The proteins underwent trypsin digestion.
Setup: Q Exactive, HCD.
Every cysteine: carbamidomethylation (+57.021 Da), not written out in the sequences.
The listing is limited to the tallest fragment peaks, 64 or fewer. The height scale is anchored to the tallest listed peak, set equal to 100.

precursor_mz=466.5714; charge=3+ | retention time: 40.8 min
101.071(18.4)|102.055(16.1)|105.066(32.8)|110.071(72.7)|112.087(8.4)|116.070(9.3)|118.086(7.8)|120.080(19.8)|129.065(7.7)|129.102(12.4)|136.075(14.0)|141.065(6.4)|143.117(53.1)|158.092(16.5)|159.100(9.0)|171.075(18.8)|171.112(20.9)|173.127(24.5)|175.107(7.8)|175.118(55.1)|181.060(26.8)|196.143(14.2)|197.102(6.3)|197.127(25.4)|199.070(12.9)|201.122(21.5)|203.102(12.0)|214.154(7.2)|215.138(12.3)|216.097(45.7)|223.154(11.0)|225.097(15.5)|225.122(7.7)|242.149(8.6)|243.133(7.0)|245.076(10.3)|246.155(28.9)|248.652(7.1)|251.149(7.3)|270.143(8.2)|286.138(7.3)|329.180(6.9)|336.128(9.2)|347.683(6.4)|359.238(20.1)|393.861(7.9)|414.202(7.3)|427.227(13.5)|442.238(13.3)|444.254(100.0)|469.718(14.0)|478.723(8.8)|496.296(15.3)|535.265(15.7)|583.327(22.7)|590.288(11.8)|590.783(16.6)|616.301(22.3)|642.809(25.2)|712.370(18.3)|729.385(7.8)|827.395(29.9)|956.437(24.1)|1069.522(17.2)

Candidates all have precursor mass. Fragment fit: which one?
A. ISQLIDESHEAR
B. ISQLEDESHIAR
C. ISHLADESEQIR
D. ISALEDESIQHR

Option B. The counts of b and y ions that match are 9 for A, 16 for B, 3 for C and 3 for D.

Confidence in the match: 99%
Ion assignments: 175.118 y1+, 246.155 y2+, 359.238 y3+, 496.296 y4+, 248.652 y4++, 583.327 y5+, 712.370 y6+, 827.395 y7+, 414.202 y7++, 956.437 y8+, 478.723 y8++, 1069.522 y9+, 535.265 y9++, 642.809 y11++, 201.122 b2+, 329.180 b3+, 158.092 y1-NH3+, 347.683 y6-H2O++, 469.718 y8-H2O++, 590.288 y10-H2O++, 590.783 y10-NH3++, 173.127 a2+, 197.102 int(SH-CO), 214.154 int(QL-CO), 215.138 int(LE-CO), 216.097 int(SQ), 223.154 int(HI-CO), 225.097 int(SH), 225.122 int(LE-H2O), 242.149 int(QL), 243.133 int(LE), 245.076 int(ED), 251.149 int(HI), 101.071 imm. Q, 102.055 imm. E, 110.071 imm. H, 112.087 imm. R-NH3